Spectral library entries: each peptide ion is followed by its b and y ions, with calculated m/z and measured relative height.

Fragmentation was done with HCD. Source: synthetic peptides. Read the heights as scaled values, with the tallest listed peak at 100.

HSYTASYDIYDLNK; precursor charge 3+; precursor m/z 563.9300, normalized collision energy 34
147.113 (18) "y1",
225.098 (37) "b2",
245.137 (1) "y4^2",
261.156 (44) "y2",
326.669 (3) "y5^2",
374.240 (33) "y3",
388.162 (17) "b3",
489.209 (17) "b4",
489.267 (40) "y4",
560.246 (31) "b5",
601.262 (6) "b10^2",
647.278 (44) "b6",
652.330 (100) "y5",
765.414 (29) "y6",
810.342 (5) "b7",
880.441 (43) "y7",
925.369 (63) "b8",
1038.453 (6) "b9",
1043.504 (6) "y8",
1130.536 (3) "y9"

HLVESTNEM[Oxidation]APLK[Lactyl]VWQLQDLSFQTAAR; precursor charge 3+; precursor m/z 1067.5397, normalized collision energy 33
175.119 (71) "y1",
246.156 (22) "y2",
251.150 (28) "b2",
317.193 (17) "y3",
350.219 (13) "b3",
418.241 (29) "y4",
479.261 (18) "b4",
546.299 (24) "y5",
564.753 (13) "b10^2",
566.293 (11) "b5",
693.368 (44) "y6",
780.400 (80) "y7",
781.384 (28) "b7",
782.399 (14) "y13^2",
893.484 (57) "y8",
910.427 (23) "b8",
1008.511 (68) "y9",
1057.462 (28) "b9",
1128.499 (84) "b10",
1136.569 (89) "y10",
1249.654 (100) "y11",
1338.636 (47) "b12",
1361.679 (22) "y23^2",
1377.712 (37) "y12",
1538.752 (32) "b13",
1563.791 (45) "y13",
1637.820 (31) "b14",
1662.860 (15) "y14"

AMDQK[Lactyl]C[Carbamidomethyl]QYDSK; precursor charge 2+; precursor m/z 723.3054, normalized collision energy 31
147.113 (70) "y1",
203.085 (71) "b2",
234.145 (100) "y2",
318.112 (41) "b3",
349.172 (66) "y3",
446.170 (24) "b4",
512.235 (53) "y4",
606.737 (6) "b9^2",
640.294 (12) "y5",
646.286 (20) "b5",
687.787 (2) "y10^2",
806.317 (3) "b6",
934.376 (1) "b7"

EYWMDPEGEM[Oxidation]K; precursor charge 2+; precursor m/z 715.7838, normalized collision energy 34
147.113 (14) "y1",
293.113 (17) "b2",
294.148 (15) "y2",
479.193 (9) "b3",
480.212 (19) "y4",
706.308 (100) "y6",
821.335 (36) "y7",
952.375 (26) "y8",
1138.454 (16) "y9"

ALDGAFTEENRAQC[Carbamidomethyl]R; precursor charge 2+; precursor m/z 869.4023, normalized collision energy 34
175.119 (13) "y1",
185.128 (6) "b2",
300.155 (4) "b3",
335.150 (3) "y2",
357.177 (4) "b4",
428.214 (4) "b5",
463.208 (2) "y3",
467.220 (6) "y7^2",
534.245 (8) "y4",
582.265 (3) "y9^2",
655.799 (4) "y10^2",
719.828 (100) "y12^2",
777.342 (4) "y13^2",
804.389 (3) "y6",
805.373 (24) "b8",
933.432 (3) "y7",
1163.522 (2) "y9",
1204.559 (2) "b11",
1563.686 (2) "b14"

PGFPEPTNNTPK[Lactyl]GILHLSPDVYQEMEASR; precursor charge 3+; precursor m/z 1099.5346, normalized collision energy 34
155.081 (96) "b2",
175.119 (28) "y1",
302.150 (41) "b3",
333.188 (14) "y3",
399.203 (20) "b4",
528.245 (51) "b5",
593.271 (16) "y5",
662.796 (12) "y11^2",
722.314 (20) "y6",
1013.436 (29) "y8",
1112.504 (37) "y9",
1121.562 (26) "y19^2",
1324.584 (100) "y11",
1385.179 (40) "y24^2",
1411.616 (99) "y12",
1524.700 (45) "y13",
1661.759 (25) "y14"

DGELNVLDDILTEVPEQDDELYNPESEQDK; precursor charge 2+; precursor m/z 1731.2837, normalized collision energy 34
302.098 (19) "b3",
529.225 (19) "b5",
628.294 (47) "b6",
832.368 (100) "y7",
946.411 (32) "y8"

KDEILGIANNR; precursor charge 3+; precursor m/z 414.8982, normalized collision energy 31
175.119 (13) "y1",
237.625 (3) "y4^2",
243.632 (1) "b4^2",
244.129 (12) "b2",
289.162 (6) "y2",
294.167 (3) "y5^2",
300.174 (2) "b5^2",
322.677 (1) "y6^2",
328.684 (1) "b6^2",
373.172 (6) "b3",
403.205 (37) "y3",
420.745 (1) "b8^2",
474.242 (100) "y4",
486.256 (28) "b4",
587.326 (9) "y5",
644.347 (35) "y6",
656.361 (44) "b6",
757.432 (1) "y7",
769.445 (8) "b7",
840.483 (1) "b8"